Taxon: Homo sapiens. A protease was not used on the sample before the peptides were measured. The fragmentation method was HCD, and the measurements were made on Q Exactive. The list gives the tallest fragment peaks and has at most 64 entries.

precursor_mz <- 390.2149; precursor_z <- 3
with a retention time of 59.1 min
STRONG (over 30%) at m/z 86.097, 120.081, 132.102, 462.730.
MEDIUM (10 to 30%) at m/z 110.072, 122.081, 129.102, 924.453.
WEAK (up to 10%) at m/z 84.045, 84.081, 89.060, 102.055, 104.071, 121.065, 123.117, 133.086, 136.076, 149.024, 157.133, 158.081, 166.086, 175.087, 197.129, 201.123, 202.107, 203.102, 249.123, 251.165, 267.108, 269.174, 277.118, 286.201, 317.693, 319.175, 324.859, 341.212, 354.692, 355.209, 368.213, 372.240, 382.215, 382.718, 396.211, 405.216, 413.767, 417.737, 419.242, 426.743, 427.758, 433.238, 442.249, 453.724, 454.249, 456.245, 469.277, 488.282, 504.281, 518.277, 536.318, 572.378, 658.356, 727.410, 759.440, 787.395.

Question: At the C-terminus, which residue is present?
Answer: Leucine or isoleucine, written L/I.

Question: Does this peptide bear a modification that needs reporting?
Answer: No modifications to list.

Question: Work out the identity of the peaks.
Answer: 84.045 = imm(E-H2O), 86.097 = imm(L/I), 102.055 = imm(E), 110.072 = imm(H), 132.102 = y1, 203.102 = b3-H2O++, 267.108 = b2, 319.175 = b5++, 354.692 = b6++, 396.211 = b7-H2O++, 405.216 = b7++, 453.724 = b8-H2O++, 462.730 = b8++, 924.453 = b8

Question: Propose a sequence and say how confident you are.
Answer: HERTLATDIL (very strong, 98%)

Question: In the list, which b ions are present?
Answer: b2, b5, b6, b7 and b8.

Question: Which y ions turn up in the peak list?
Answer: y1.

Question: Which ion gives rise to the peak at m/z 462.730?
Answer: The ion at m/z 462.730 is b8++, corresponding to the first 8 residues (HERTLATD), charge 2+.